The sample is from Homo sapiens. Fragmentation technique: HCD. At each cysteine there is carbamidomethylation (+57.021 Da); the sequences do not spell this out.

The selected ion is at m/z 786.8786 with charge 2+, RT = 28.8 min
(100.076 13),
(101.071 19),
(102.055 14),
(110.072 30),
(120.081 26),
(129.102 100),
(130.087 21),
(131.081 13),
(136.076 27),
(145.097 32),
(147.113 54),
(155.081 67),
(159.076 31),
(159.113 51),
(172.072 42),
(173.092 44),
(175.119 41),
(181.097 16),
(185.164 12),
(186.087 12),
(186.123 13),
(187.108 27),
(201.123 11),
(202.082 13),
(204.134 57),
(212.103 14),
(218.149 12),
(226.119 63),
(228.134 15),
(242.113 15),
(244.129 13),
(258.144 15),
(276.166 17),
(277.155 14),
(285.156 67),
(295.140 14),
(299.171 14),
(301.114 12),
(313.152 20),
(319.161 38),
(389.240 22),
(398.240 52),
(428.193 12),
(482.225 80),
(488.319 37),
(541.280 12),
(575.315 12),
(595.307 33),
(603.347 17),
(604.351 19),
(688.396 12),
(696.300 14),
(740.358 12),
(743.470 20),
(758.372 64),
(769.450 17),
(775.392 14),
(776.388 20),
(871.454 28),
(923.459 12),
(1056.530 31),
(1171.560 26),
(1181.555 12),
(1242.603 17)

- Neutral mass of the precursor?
  First m/z − 1.00728, then × 2: 1571.743 Da.

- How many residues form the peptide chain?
  Peptide length = 15 residues.

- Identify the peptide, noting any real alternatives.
  ATASADGQIYIYDGK (confidence 0.99)

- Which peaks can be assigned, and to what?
  129.102 [y1-H2O+], 482.225 [y4+], 155.081 [b2-H2O+], 758.372 [y6+], 226.119 [b3-H2O+], 204.134 [y2+], 147.113 [y1+], 173.092 [b2+], 319.161 [y3+], 595.307 [y5+], 145.097 [a2+], 159.076 [int. AS], 1056.530 [y9+], 871.454 [y7+], 136.076 [imm Y], 187.108 [y2-NH3+], 1171.560 [y10+], 130.087 [y1-NH3+], 313.152 [b4-H2O+], 101.071 [imm Q], 1242.603 [y11+], 277.155 [int. IY], 299.171 [int. GQI], 244.129 [b3+], 186.123 [y2-H2O+], 131.081 [int. AS-CO], 186.087 [int. GQ], 740.358 [y6-H2O+], 301.114 [int. DGQ]